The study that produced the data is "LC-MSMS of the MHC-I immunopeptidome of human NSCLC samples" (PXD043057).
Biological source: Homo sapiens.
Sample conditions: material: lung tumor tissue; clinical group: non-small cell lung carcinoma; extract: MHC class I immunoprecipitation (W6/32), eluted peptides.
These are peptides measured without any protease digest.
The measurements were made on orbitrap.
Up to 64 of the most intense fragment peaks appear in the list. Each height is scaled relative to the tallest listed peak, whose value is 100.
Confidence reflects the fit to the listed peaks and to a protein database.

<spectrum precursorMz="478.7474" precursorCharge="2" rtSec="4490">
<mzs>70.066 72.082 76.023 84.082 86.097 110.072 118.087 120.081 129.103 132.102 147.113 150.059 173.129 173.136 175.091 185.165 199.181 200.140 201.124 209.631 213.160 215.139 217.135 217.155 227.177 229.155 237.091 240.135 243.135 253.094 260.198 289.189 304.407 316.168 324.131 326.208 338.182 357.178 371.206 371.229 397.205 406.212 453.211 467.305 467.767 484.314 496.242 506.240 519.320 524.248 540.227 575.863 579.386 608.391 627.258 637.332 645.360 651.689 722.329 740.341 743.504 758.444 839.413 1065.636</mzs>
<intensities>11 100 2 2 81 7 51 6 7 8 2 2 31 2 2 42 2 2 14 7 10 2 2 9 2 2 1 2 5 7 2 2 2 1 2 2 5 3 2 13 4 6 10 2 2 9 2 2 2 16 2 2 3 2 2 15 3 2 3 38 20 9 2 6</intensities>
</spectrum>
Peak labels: imm V 72.082; imm L/I 86.097; y(1) 118.087; b(7) 740.341; a(2) 173.129; b(5) 524.248; b(6) 637.332; b(2) 201.124; b(4) 453.211; y(2) 217.155; imm H 110.072; int HD 253.094; b(3) 338.182; b(7)-H2O 722.329; b(8) 839.413; int HDA 324.131; b(5)-H2O 506.240; int LCV 316.168
Best candidate: SLHDALCVV
Estimated confidence: firm
Could also be: n/a
Modified residues: none | Elemental formula: C41H69N11O13S | Calculated monoisotopic mass: 955.4797 Da | Share of listed intensity explained: 63% | Species: Homo sapiens | Neutral mass: 955.480 Da | Stretches of unproven order: S1-L2